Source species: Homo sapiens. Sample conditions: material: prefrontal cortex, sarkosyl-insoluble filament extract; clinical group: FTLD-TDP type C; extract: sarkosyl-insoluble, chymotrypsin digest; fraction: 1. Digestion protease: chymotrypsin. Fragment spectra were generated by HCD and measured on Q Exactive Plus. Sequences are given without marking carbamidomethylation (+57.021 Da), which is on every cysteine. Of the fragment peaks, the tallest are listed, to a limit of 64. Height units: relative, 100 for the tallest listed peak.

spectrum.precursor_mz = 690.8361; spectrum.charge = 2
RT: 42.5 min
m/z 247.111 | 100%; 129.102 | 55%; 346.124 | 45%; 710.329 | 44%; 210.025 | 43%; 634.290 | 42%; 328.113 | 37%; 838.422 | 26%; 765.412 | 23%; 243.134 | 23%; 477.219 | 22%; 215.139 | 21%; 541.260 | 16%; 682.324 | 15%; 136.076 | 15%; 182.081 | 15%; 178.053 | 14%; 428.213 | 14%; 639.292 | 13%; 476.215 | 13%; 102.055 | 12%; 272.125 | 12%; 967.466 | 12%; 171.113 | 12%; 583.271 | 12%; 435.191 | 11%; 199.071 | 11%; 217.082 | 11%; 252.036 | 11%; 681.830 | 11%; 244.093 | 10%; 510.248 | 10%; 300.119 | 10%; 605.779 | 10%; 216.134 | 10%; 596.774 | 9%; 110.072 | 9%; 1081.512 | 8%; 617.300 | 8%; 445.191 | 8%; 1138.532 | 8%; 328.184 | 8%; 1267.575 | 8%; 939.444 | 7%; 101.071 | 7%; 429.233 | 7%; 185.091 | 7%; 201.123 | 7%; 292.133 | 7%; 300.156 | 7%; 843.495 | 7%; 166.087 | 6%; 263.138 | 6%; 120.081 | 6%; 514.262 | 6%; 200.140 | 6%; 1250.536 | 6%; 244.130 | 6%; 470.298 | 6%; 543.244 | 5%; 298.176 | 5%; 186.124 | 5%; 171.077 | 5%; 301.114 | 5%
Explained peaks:
- y1, 166.087
- y4, 510.248
- y5, 639.292
- y6, 710.329
- y7, 838.422
- y8, 967.466
- y9, 1081.512
- y9(2+), 541.260
- y10(2+), 605.779
- y11, 1267.575
- y11(2+), 634.290
- b2, 171.113
- b3, 300.156
- b5, 543.244
- b9(2+), 514.262
- y10-18(2+), 596.774
- y11-17, 1250.536
- p-18(2+), 681.830
- p-17(2+), 682.324
- internal GEN, 301.114
- Imm-E, 102.055
- Imm-F, 120.081
Call: IGENEKAERMGF - 90%
Modifications: none
Molecular formula: C58H93N17O20S
Precursor mass error: +5.3 ppm
Explained intensity: 30%
Precursor neutral mass: 1379.658 Da